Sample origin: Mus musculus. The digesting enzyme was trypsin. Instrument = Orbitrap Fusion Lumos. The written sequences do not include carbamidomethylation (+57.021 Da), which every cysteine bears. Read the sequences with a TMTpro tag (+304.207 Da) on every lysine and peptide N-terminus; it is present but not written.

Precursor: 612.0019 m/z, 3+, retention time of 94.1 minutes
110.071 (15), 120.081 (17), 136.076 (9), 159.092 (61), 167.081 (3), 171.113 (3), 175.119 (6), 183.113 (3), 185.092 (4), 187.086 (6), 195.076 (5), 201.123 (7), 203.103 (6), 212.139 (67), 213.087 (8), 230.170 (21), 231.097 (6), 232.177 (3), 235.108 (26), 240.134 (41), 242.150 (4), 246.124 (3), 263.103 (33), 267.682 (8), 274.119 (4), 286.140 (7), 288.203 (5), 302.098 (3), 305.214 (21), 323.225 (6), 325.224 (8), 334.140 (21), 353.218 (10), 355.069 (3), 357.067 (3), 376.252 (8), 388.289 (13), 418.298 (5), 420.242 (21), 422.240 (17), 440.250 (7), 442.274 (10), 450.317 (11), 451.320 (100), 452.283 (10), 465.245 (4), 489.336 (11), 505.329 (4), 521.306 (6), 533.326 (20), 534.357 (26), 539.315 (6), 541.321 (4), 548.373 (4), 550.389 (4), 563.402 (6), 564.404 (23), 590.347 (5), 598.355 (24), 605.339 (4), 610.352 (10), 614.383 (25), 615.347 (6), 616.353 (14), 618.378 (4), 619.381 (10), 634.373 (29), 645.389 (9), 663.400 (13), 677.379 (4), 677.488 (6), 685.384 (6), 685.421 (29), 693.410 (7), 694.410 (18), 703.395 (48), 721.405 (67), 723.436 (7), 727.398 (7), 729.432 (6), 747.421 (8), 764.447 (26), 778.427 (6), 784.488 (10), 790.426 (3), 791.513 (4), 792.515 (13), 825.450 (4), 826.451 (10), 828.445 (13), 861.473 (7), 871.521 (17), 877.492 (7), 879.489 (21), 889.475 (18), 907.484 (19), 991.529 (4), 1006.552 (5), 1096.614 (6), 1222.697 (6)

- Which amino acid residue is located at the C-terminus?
  K, lysine.

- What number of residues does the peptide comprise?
  The peptide has 10 residues.

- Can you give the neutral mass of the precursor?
  First m/z − 1.00728, then × 3: 1832.984 Da.

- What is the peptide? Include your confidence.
  DLTSWVTEM[Oxidation]K
Confidence in the match: 99%
Close rivals: none found

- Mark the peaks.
  y1 451.320, y2 598.355, y3 727.398, y4 828.445, b1 420.242, b2 533.326, b3 634.373, b4 721.405, b5 907.484, b6 1006.552, y2-CH4SO 534.357, y3-CH4SO 663.400, y4-CH4SO 764.447, b4-H2O 703.395, b5-H2O 889.475, a2 505.329, a4 693.410, a5 879.489, imm. W 159.092, whole tag 305.214

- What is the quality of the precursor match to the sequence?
  The theoretical m/z is 612.0019, which gives an error of 0.0 ppm.